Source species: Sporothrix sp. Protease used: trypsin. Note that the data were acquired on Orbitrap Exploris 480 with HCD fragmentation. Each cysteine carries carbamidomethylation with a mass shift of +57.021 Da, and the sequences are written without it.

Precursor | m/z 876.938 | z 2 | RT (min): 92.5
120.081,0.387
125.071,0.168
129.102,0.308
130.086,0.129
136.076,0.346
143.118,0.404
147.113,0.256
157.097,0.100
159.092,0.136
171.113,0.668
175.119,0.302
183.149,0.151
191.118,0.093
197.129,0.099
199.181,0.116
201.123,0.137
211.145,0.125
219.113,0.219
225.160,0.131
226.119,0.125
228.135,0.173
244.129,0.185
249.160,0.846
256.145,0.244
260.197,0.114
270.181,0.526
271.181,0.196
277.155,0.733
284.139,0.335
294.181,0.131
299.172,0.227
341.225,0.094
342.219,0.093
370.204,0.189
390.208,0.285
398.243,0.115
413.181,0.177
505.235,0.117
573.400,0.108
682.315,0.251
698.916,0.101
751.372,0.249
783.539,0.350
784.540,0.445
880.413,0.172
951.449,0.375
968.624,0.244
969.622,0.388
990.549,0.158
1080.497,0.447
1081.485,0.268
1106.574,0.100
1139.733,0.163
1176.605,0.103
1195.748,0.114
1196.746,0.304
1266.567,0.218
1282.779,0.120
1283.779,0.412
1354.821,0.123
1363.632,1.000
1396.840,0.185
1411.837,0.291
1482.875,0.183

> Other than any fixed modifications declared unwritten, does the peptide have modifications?
No reportable modification.

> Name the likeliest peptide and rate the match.
YIIPWEAEFVDSQR - 0.99

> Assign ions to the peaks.
| m/z | ion |
|---|---|
| 175.119 | y1 |
| 390.208 | y3 |
| 505.235 | y4 |
| 751.372 | y6 |
| 880.413 | y7 |
| 951.449 | y8 |
| 1080.497 | y9 |
| 1266.567 | y10 |
| 682.315 | y11(2+) |
| 277.155 | b2 |
| 249.160 | a2 |
| 413.181 | internal PWE |
| 120.081 | F immonium |
| 136.076 | Y immonium |
| 159.092 | W immonium |

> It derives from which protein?
Pre-mRNA-splicing factor 8 (PRP8, A0ABP0CQJ1, Sporothrix eucalyptigena), residues 1409 to 1422; it is shared, with other genes numbering 1.

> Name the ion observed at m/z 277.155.
m/z 277.155 is labelled b2, which refers to the first 2 residues (YI), charge 1+.